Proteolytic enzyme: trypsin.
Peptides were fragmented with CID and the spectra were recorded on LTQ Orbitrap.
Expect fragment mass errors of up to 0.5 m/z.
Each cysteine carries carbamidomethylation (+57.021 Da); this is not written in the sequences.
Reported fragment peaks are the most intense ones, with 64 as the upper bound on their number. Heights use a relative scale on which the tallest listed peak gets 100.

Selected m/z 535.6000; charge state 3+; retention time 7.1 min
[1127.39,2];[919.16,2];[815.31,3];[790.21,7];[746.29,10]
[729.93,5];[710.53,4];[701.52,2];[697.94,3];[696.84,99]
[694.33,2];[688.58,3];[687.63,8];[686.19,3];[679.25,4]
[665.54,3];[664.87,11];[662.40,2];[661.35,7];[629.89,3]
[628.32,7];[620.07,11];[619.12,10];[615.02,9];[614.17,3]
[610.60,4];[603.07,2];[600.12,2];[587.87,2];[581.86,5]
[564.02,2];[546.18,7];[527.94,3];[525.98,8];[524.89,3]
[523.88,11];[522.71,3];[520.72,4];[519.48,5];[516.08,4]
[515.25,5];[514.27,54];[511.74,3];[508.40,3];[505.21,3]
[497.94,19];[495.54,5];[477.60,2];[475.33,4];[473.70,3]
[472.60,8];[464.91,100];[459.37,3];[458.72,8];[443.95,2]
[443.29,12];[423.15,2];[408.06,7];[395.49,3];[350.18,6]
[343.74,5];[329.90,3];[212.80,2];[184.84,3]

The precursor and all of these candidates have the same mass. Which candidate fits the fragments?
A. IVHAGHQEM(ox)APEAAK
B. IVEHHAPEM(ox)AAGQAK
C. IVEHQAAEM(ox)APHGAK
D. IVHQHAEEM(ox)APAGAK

D
Count the b and y ions that match: 13 for A, 11 for B, 7 for C and 26 for D.

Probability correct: 99%
Fragment annotation:
350.18 b3
443.29 y5
464.91 y13+++
497.94 y14+++
514.27 y6
515.25 y6 iso1
546.18 b9++
581.86 b10++
619.12 y12-H2O++
620.07 y12-NH3++
628.32 y12++
661.35 y7
662.40 y7 iso1
694.33 b13++
696.84 y13++
729.93 b14++
746.29 y14++
815.31 b7